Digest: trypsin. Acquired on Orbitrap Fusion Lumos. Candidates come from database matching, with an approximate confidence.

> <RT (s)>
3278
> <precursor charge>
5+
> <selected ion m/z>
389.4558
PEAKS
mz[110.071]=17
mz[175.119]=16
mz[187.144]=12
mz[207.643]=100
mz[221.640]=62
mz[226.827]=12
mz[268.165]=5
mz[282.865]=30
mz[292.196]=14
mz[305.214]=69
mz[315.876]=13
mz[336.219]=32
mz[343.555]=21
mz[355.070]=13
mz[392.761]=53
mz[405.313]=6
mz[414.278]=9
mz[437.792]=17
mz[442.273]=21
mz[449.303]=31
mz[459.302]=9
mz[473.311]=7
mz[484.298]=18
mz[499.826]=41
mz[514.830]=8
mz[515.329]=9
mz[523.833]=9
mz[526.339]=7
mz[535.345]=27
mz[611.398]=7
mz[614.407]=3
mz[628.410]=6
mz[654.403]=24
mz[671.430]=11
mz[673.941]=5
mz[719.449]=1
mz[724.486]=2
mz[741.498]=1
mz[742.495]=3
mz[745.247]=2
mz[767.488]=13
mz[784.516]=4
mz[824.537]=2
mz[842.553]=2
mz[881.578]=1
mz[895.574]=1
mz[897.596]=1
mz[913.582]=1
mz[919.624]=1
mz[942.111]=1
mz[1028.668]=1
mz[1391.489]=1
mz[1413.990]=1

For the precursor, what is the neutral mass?
From (m/z − 1.00728) × 5 we get 1942.243 Da.

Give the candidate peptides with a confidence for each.
[TMTpro]-HK[TMTpro]ATLLGLGLRR, 99%

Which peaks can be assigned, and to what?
{"175.119": "y1 +R", "614.407": "y5", "671.430": "y6 +G", "336.219": "y6^2+", "784.516": "y7 +L", "392.761": "y7^2+", "897.596": "y8 +L", "449.303": "y8^2+", "499.826": "y9^2+ +T", "535.345": "y10^2+ +A", "442.273": "b1 +[TMTpro]-H", "221.640": "b1^2+", "437.792": "b2^2+ +K[TMTpro]", "292.196": "b2^3+", "473.311": "b3^2+ +A", "315.876": "b3^3+", "523.833": "b4^2+ +T", "484.298": "y4-17", "654.403": "y6-17", "767.488": "y7-17", "526.339": "y10-18^2+", "742.495": "y11-18^2+", "514.830": "b4-18^2+", "628.410": "b6-17^2+", "414.278": "a1", "110.071": "immonium H", "305.214": "intact tag", "515.329": "b4-18^2+ M+1"}

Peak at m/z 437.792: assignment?
The m/z 437.792 peak is b2^2+, meaning the first 2 residues (HK), charge 2+.